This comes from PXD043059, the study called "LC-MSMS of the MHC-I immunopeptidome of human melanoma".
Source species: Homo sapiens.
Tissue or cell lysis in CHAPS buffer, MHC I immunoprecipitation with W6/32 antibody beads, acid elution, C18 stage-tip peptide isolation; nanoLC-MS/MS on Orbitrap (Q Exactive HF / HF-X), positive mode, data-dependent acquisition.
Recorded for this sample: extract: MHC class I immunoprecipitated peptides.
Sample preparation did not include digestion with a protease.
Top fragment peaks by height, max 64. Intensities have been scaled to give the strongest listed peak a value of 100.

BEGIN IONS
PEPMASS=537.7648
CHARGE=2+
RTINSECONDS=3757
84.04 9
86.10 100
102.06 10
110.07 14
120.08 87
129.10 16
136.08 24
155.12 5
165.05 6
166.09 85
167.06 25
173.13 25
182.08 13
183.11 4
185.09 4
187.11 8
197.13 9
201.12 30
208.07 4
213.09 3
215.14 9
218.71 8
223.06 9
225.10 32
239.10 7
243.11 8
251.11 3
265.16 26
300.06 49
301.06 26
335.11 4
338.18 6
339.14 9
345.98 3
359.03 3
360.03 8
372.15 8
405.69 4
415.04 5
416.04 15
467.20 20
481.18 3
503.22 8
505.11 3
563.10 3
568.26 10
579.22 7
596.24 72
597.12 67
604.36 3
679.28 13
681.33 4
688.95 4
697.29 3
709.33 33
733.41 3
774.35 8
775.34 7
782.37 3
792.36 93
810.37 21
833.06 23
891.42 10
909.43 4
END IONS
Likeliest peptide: SHNQEITVF [99%]
Modified residues: none
Molecular formula: C47H71N13O16
Monoisotopic mass: 1073.5142 Da
Share of listed intensity explained: 63%
Bonds covered: 7 of 8
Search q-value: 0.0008
Observed mass: 1073.515 Da
Residues whose order the peaks leave open: S1-H2
Assignments: y1 166.09; y2 265.16; b2 225.10; b3 339.14; b4 467.20; b5 596.24; b6 709.33; b7 810.37; b7(2+) 405.69; b5-NH3 579.22; b7-H2O 792.36; a6 681.33; internal TV-CO 173.13; internal TV-H2O 183.11; internal IT-H2O 197.13; internal TV 201.12; internal IT 215.14; internal NQ 243.11; internal NQE 372.15; Imm-E-H2O 84.04; Imm-L/I 86.10; Imm-E 102.06; Imm-H 110.07; Imm-F 120.08